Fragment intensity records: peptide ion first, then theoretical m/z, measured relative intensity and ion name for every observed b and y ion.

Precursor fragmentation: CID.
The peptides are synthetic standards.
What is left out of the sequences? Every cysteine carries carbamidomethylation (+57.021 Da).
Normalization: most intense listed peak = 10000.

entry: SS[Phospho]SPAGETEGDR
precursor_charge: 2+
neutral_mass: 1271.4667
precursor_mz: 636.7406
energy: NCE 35
mz: [255.038, 290.146, 342.070, 347.167, 439.122, 466.209, 476.210, 510.160, 567.181, 577.258, 593.225, 696.224, 706.300, 763.322, 797.271, 834.359, 926.314, 931.412, 1018.444, 1098.362]
rel_int: [2000, 200, 1600, 1200, 100, 7500, 1000, 5098, 200, 4700, 100, 1100, 1100, 3501, 200, 500, 400, 10000, 300, 300]
label: ["b2", "y2", "b3", "y3", "b4", "y9 2+", "y4", "b5", "b6", "y5", "y11 2+", "b7", "y6", "y7", "b8", "y8", "b9", "y9", "y10", "b11"]

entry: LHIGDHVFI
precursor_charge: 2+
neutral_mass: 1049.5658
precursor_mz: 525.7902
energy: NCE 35
mz: [211.132, 251.150, 268.645, 279.170, 315.666, 337.174, 364.234, 378.239, 386.709, 421.256, 460.243, 469.248, 515.298, 536.283, 630.325, 673.342, 687.346, 772.410, 800.430, 919.478, 937.489]
rel_int: [732, 3416, 122, 4268, 122, 854, 2317, 1464, 3171, 854, 10000, 4146, 854, 366, 244, 1342, 2317, 5000, 4512, 1219, 488]
label: ["b4 2+", "b2", "b5 2+", "y2", "y5 2+", "b6 2+", "b3", "y3", "b7 2+", "b4", "b8 2+", "y8 2+", "y4", "b5", "y5", "b6", "y6", "b7", "y7", "b8", "y8"]

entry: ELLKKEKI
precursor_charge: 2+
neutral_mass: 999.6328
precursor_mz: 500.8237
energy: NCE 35
mz: [242.660, 243.134, 260.197, 323.218, 356.218, 371.229, 379.760, 389.239, 435.276, 436.302, 484.313, 517.334, 612.408, 645.429, 741.451, 758.513, 869.545]
rel_int: [430, 860, 645, 215, 215, 430, 1075, 538, 10000, 1936, 645, 1398, 215, 1398, 538, 1398, 323]
label: ["b4 2+", "b2", "y2", "y5 2+", "b3", "b6 2+", "y6 2+", "y3", "b7 2+", "y7 2+", "b4", "y4", "b5", "y5", "b6", "y6", "b7"]

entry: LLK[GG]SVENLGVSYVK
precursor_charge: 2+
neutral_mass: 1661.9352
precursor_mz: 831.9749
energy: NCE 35
mz: [246.181, 409.245, 469.313, 496.277, 506.295, 556.345, 595.345, 627.856, 652.366, 655.414, 709.388, 718.891, 758.922, 765.451, 775.433, 784.456, 879.493, 898.499, 1008.536, 1011.583, 1068.605, 1107.604, 1167.673, 1194.636, 1254.705, 1417.769, 1436.774, 1516.837]
rel_int: [200, 700, 4199, 3101, 200, 800, 700, 200, 3601, 1200, 200, 10000, 200, 1400, 4199, 1100, 2100, 500, 3899, 1600, 400, 2400, 1801, 7402, 500, 400, 400, 700]
label: ["y2", "y3", "b3", "y4", "b8 2+", "b4", "y5", "b11 2+", "y6", "b5", "b12 2+", "y12 2+", "b13 2+", "y7", "y13 2+", "b6", "y8", "b7", "y9", "b8", "b9", "y10", "b10", "y11", "b11", "b12", "y12", "b13"]

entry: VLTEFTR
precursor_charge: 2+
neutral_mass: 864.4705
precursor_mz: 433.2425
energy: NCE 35
mz: [175.119, 213.160, 276.167, 314.207, 327.166, 383.708, 423.235, 443.250, 552.278, 590.318, 653.325, 766.409]
rel_int: [100, 3401, 200, 500, 700, 400, 1100, 100, 800, 200, 10000, 300]
label: ["y1", "b2", "y2", "b3", "y5 2+", "y6 2+", "y3", "b4", "y4", "b5", "y5", "y6"]

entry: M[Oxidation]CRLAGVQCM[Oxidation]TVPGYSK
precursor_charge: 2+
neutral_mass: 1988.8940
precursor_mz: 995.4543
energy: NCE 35
mz: [397.208, 454.230, 464.174, 551.282, 577.258, 620.259, 648.296, 650.351, 670.783, 705.317, 720.317, 751.398, 804.385, 841.921, 878.885, 898.434, 921.937, 932.444, 1058.464, 1092.475, 1186.523, 1239.510, 1285.592, 1340.558, 1342.613, 1413.650, 1439.626, 1526.734, 1593.700, 1756.764]
rel_int: [200, 200, 200, 10000, 200, 100, 500, 500, 100, 200, 100, 300, 800, 200, 300, 200, 500, 1899, 400, 300, 500, 300, 200, 300, 500, 200, 9302, 100, 200, 300]
label: ["y3", "y4", "b3", "y5", "b4", "b10 2+", "b5", "y6", "b11 2+", "b6", "b12 2+", "y7", "b7", "y15 2+", "b15 2+", "y8", "y16 2+", "b8", "y9", "b9", "y10", "b10", "y11", "b11", "y12", "y13", "b12", "y14", "b14", "b15"]

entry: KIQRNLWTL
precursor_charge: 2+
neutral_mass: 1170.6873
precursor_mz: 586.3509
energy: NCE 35
mz: [233.150, 242.186, 377.240, 401.732, 419.229, 470.280, 520.804, 522.303, 526.346, 640.389, 753.473, 802.457, 930.516, 939.552, 1043.600]
rel_int: [1300, 300, 300, 400, 600, 6299, 10000, 300, 600, 500, 2600, 600, 2200, 2800, 1899]
label: ["y2", "b2", "b6 2+", "y6 2+", "y3", "b7 2+", "b8 2+", "y8 2+", "b4", "b5", "b6", "y6", "y7", "b7", "y8"]

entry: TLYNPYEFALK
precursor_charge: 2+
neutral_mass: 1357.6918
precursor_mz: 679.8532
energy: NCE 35
mz: [215.139, 260.197, 331.234, 378.202, 434.234, 478.302, 491.256, 492.245, 572.787, 589.298, 607.345, 629.329, 770.408, 867.461, 881.404, 981.504, 1028.472, 1099.510, 1144.567, 1212.594]
rel_int: [1801, 200, 400, 1500, 600, 900, 400, 2200, 4199, 200, 300, 300, 500, 10000, 200, 5298, 100, 100, 7998, 300]
label: ["b2", "y2", "y3", "b3", "y7 2+", "y4", "y8 2+", "b4", "y9 2+", "b5", "y5", "y10 2+", "y6", "y7", "b7", "y8", "b8", "b9", "y9", "b10"]

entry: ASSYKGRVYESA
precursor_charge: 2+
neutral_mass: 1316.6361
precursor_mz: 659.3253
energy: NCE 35
mz: [246.108, 306.130, 362.685, 375.698, 391.196, 409.172, 455.243, 469.193, 506.764, 537.267, 568.261, 571.285, 580.291, 594.288, 614.801, 623.807, 724.362, 750.389, 781.384, 849.458, 909.479, 1012.521, 1072.542, 1141.564, 1159.574]
rel_int: [200, 300, 500, 200, 900, 200, 1700, 200, 900, 3000, 100, 8101, 6299, 700, 10000, 7100, 800, 1100, 7900, 1700, 3899, 1400, 1600, 1300, 800]
label: ["b3", "y3", "y6 2+", "b7 2+", "y7 2+", "b4", "y8 2+", "y4", "b9 2+", "b5", "y5", "b10 2+", "y10 2+", "b6", "b11 2+", "y11 2+", "y6", "b7", "y7", "b8", "y8", "b9", "y9", "b10", "y10"]

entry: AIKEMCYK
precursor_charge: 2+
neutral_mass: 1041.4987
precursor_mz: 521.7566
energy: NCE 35
mz: [185.128, 310.176, 313.223, 429.696, 442.266, 470.207, 486.238, 573.307, 601.247, 730.290, 733.337, 858.385, 896.400]
rel_int: [300, 300, 200, 10000, 900, 700, 1600, 200, 2200, 6001, 300, 4600, 600]
label: ["b2", "y2", "b3", "y6 2+", "b4", "y3", "y7 2+", "b5", "y4", "y5", "b6", "y6", "b7"]

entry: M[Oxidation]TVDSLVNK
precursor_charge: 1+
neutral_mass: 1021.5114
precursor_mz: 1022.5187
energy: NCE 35
mz: [348.159, 360.224, 463.186, 473.308, 550.218, 560.340, 663.302, 675.367, 762.370, 774.436, 875.483, 876.413]
rel_int: [400, 1600, 1100, 900, 300, 10000, 1801, 2200, 2100, 1200, 500, 1500]
label: ["b3", "y3", "b4", "y4", "b5", "y5", "b6", "y6", "b7", "y7", "y8", "b8"]

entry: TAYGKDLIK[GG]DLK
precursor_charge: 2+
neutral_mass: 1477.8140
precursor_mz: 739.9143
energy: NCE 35
mz: [260.197, 318.653, 336.155, 375.224, 393.177, 431.737, 521.272, 543.830, 552.806, 572.340, 610.320, 617.362, 636.299, 653.872, 666.862, 689.390, 730.446, 749.383, 843.530, 862.467, 958.557, 1086.652, 1104.605, 1143.673, 1219.632, 1306.737, 1332.716]
rel_int: [2400, 300, 300, 1300, 300, 200, 500, 900, 400, 2300, 500, 4299, 1500, 10000, 1100, 1600, 4700, 700, 2200, 2400, 5298, 1000, 1500, 2200, 4800, 600, 1100]
label: ["y2", "b6 2+", "b3", "y3", "b4", "b8 2+", "b5", "y8 2+", "b9 2+", "y9 2+", "b10 2+", "y4", "b6", "y10 2+", "b11 2+", "y11 2+", "y5", "b7", "y6", "b8", "y7", "y8", "b9", "y9", "b10", "y10", "b11"]

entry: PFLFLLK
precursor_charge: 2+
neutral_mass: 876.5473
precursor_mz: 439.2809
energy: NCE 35
mz: [147.113, 245.128, 260.197, 260.678, 358.213, 373.281, 505.281, 520.349, 618.365, 633.433, 731.449, 780.502]
rel_int: [500, 3101, 500, 200, 900, 400, 500, 2100, 1300, 10000, 900, 3899]
label: ["y1", "b2", "y2", "y4 2+", "b3", "y3", "b4", "y4", "b5", "y5", "b6", "y6"]

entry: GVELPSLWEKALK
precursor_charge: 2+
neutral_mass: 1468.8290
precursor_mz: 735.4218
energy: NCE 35
mz: [286.140, 331.234, 399.224, 459.329, 536.313, 570.308, 588.372, 592.856, 657.377, 662.369, 696.393, 706.911, 774.451, 882.472, 887.535, 974.567, 1011.515, 1071.620, 1139.609, 1184.704, 1210.647, 1313.746, 1323.731]
rel_int: [1200, 200, 500, 400, 2300, 100, 300, 3101, 2100, 100, 300, 100, 800, 100, 300, 600, 300, 10000, 100, 400, 300, 300, 600]
label: ["b3", "y3", "b4", "y4", "y9 2+", "b10 2+", "y5", "y10 2+", "y11 2+", "b12 2+", "b7", "y12 2+", "y6", "b8", "y7", "y8", "b9", "y9", "b10", "y10", "b11", "y11", "b12"]